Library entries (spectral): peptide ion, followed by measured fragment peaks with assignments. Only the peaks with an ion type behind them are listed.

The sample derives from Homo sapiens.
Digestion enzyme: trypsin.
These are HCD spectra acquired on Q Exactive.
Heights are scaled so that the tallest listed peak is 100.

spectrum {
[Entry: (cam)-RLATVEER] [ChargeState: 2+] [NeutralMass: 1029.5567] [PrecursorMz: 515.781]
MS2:
picco 112.086: 26 immonium R-NH3
picco 158.092: 35 y(1)-NH3
picco 175.118: 100 y(1)
picco 183.113: 8 int TV-H2O
picco 201.123: 22 int TV
picco 214.126: 6 b(1)
picco 229.118: 13 int VE
picco 259.090: 6 int EE
picco 287.133: 13 y(2)-NH3
picco 299.219: 6 a(2)
picco 304.160: 80 y(2)
picco 398.247: 7 b(3)
picco 471.300: 8 a(4)
picco 481.286: 11 b(4)-H2O
picco 499.293: 19 b(4)
picco 506.785: 6 precursor-H2O^2
picco 507.270: 14 precursor-NH3^2
picco 532.271: 7 y(4)
picco 570.372: 22 a(5)
picco 598.367: 17 b(5)
picco 633.315: 13 y(5)
picco 699.415: 27 a(6)
picco 704.352: 34 y(6)
picco 727.406: 52 b(6)
picco 817.440: 25 y(7)
picco 828.454: 13 a(7)
picco 856.451: 18 b(7)
}
Assignment confidence: 90%

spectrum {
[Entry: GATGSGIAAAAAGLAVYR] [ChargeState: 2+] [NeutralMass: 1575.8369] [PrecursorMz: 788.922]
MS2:
picco 129.065: 4 b(2)
picco 136.075: 10 immonium Y
picco 143.081: 5 int AA
picco 143.117: 8 int GI-CO
picco 158.092: 5 y(1)-NH3
picco 171.112: 5 int GI
picco 175.118: 21 y(1)
picco 214.118: 5 int AAA
picco 230.112: 5 b(3)
picco 242.149: 9 int GIA
picco 269.123: 7 b(4)-H2O
picco 313.186: 7 int GIAA
picco 321.156: 7 y(2)-NH3
picco 338.183: 13 y(2)
picco 356.152: 5 b(5)-H2O
picco 374.166: 7 b(5)
picco 413.171: 10 b(6)-H2O
picco 431.186: 6 b(6)
picco 437.251: 12 y(3)
picco 508.289: 18 y(4)
picco 516.278: 9 a(7)
picco 526.258: 27 b(7)-H2O
picco 544.271: 19 b(7)
picco 597.297: 16 b(8)-H2O
picco 615.307: 16 b(8)
picco 621.371: 6 y(5)
picco 668.335: 10 b(9)-H2O
picco 678.391: 44 y(6)
picco 686.345: 19 b(9)
picco 724.898: 6 y(16)^2
picco 739.374: 7 b(10)-H2O
picco 749.427: 38 y(7)
picco 757.383: 16 b(10)
picco 779.920: 16 precursor-H2O^2
picco 810.406: 6 b(11)-H2O
picco 820.465: 44 y(8)
picco 828.419: 12 b(11)
picco 881.447: 6 b(12)-H2O
picco 891.500: 54 y(9)
picco 899.455: 18 b(12)
picco 962.538: 60 y(10)
picco 1033.575: 100 y(11)
picco 1069.555: 6 b(14)
picco 1140.596: 6 b(15)
picco 1146.654: 13 y(12)
picco 1203.684: 20 y(13)
picco 1239.656: 5 b(16)
picco 1347.730: 4 y(15)
}
Assignment confidence: 99%